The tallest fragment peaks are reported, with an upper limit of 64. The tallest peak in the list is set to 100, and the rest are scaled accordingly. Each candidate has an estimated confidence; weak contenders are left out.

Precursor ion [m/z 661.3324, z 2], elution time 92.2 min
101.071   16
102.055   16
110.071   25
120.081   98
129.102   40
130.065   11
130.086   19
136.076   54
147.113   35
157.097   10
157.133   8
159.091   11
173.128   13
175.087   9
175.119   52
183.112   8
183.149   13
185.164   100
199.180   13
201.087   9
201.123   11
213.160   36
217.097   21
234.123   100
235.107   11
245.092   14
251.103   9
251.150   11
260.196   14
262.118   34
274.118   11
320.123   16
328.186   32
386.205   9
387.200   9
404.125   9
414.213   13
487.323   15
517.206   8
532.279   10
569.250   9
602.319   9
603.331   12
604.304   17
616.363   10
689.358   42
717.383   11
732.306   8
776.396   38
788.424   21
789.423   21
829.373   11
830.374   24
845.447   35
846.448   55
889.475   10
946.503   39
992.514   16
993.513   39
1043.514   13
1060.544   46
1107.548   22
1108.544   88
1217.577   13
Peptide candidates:
1. NFNGLC(cam)ENLLK	high, 99%
Mass error: +0.5 ppm
Labelled peaks:
101.071   16 <unassigned>
102.055   16 <immonium E>
110.071   25 <unassigned>
120.081   98 <immonium F>
129.102   40 <y1-H2O>
130.065   11 <unassigned>
130.086   19 <y1-NH3>
136.076   54 <unassigned>
147.113   35 <y1>
157.097   10 <unassigned>
157.133   8 <unassigned>
159.091   11 <unassigned>
173.128   13 <unassigned>
175.087   9 <unassigned>
175.119   52 <unassigned>
183.112   8 <unassigned>
183.149   13 <unassigned>
185.164   100 <unassigned>
199.180   13 <unassigned>
201.087   9 <unassigned>
201.123   11 <unassigned>
213.160   36 <unassigned>
217.097   21 <unassigned>
234.123   100 <a2>
235.107   11 <unassigned>
245.092   14 <b2-NH3>
251.103   9 <unassigned>
251.150   11 <unassigned>
260.196   14 <y2>
262.118   34 <b2>
274.118   11 <unassigned>
320.123   16 <unassigned>
328.186   32 <unassigned>
386.205   9 <unassigned>
387.200   9 <unassigned>
404.125   9 <int. C(cam)EN>
414.213   13 <unassigned>
487.323   15 <y4>
517.206   8 <int. LC(cam)EN>
532.279   10 <unassigned>
569.250   9 <unassigned>
602.319   9 <unassigned>
603.331   12 <unassigned>
604.304   17 <y10++>
616.363   10 <y5>
689.358   42 <unassigned>
717.383   11 <unassigned>
732.306   8 <unassigned>
776.396   38 <y6>
788.424   21 <unassigned>
789.423   21 <unassigned>
829.373   11 <unassigned>
830.374   24 <unassigned>
845.447   35 <unassigned>
846.448   55 <unassigned>
889.475   10 <y7>
946.503   39 <y8>
992.514   16 <unassigned>
993.513   39 <unassigned>
1043.514   13 <y9-NH3>
1060.544   46 <y9>
1107.548   22 <unassigned>
1108.544   88 <unassigned>
1217.577   13 <unassigned>
Apparently also in the isolation window: LVDFGVSAQLDR/2 at m/z 660.35, with y1 175.12, b2 213.16, b3 328.19, b5 532.28, y5 602.32, y6 689.36, y7 788.42, b8 789.42, y8 845.45, y9 992.51, y10 1107.55

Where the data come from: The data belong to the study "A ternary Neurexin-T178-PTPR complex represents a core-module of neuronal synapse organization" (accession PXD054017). The study covers Mus musculus and Rattus norvegicus. Sample conditions: material: brain membrane fraction; treatment: none (input membranes); method: Q Exactive HF-X, HCD top25. Peptides were generated by digestion with trypsin. Fragment ions were generated by HCD.